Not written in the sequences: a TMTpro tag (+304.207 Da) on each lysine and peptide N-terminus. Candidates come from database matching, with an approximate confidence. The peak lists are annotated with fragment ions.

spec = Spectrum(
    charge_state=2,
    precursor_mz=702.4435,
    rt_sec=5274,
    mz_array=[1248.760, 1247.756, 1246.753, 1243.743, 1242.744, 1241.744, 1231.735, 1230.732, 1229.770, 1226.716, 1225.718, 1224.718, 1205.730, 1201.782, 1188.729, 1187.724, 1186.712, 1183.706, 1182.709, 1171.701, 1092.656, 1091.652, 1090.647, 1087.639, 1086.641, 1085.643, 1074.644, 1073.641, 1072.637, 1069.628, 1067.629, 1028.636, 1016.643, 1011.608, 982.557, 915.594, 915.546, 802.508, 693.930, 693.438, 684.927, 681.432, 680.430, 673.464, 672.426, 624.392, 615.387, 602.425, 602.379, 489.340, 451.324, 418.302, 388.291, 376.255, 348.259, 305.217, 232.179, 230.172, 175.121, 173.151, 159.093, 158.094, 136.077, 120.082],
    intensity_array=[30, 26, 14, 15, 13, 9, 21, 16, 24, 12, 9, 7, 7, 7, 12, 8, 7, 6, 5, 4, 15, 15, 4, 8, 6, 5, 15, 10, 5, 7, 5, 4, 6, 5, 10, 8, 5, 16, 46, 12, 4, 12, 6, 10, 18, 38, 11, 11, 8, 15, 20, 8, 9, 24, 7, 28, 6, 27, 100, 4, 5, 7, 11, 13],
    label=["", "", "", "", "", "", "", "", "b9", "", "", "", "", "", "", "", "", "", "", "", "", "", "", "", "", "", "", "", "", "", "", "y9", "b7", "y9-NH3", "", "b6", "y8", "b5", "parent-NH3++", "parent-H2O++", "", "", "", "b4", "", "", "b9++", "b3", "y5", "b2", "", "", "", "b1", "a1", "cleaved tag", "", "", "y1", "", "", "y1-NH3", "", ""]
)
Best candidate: AILAELTGRR
How sure: secure, 99%
PTMs: only the fixed ones | Formula: C55[13C]7H111N17[15N]2O17 | Precursor error: +10.2 ppm | Species: Mus musculus | Residues whose order the peaks leave open: G8-R9

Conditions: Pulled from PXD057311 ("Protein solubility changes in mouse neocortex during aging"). Sample organism: Mus musculus. Experimental condition: run type: fraction series; material: neocortex; fraction: basic pH fraction 30. The enzyme used for digestion was trypsin. MS2 spectra: HCD, acquired on Orbitrap Exploris 480.